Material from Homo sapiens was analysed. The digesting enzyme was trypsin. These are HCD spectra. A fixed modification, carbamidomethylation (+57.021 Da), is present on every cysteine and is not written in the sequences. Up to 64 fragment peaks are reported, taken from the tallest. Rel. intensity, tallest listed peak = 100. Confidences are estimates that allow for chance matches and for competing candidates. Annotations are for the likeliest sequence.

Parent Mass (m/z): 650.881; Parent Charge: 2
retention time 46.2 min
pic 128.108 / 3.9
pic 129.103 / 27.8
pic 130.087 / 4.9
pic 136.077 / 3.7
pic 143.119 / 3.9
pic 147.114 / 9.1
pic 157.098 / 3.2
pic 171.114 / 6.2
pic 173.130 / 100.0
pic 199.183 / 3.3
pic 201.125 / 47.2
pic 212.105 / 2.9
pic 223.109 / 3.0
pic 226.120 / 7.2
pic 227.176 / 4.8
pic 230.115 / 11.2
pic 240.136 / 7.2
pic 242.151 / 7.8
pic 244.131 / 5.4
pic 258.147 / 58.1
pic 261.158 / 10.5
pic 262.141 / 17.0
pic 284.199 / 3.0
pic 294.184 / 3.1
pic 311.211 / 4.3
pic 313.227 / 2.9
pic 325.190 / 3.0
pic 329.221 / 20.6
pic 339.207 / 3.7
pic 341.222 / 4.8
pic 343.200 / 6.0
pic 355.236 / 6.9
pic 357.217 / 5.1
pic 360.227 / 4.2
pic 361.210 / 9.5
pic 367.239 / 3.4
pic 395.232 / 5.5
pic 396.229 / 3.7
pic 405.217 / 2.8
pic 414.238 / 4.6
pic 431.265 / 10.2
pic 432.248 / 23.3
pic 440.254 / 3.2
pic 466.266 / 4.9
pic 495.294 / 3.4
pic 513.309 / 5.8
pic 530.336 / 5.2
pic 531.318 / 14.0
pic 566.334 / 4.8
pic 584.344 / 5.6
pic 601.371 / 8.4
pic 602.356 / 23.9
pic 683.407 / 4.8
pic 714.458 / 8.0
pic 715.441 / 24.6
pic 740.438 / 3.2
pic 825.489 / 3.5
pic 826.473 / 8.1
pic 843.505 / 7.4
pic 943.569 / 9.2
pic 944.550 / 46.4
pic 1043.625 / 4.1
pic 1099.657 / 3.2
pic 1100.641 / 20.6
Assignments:
mz,ion
173.130,a2
258.147,b3
201.125,b2
944.550,y9
129.103,y1-H2O
715.441,y7
602.356,y6
432.248,y4
329.221,a4
1100.641,y11
262.141,y2
531.318,y5
230.115,internal-TQ
361.210,y3
147.114,y1
826.473,y8-NH3
242.151,internal-QL
843.505,y8
240.136,b3-H2O
355.236,internal-LAVA
171.114,internal-LG
343.200,y3-H2O
513.309,y10-H2O^2
244.131,y2-H2O
357.217,b4
130.087,y1-NH3
341.222,internal-AVAV
414.238,y4-H2O
1043.625,y10
143.119,internal-LG-CO
339.207,b4-H2O
440.254,b5-H2O
157.098,internal-GV
284.199,internal-LAV
212.105,internal-TQ-H2O
Proposed sequence: SLGVTQLAVAVN(+0.98)K, 0.99
Calculated monoisotopic mass: 1299.7398 Da
Explained intensity: 79%
Bonds covered: 11 of 12
Source protein: HBS1-like protein (HBS1L, Q9Y450)
Species: Homo sapiens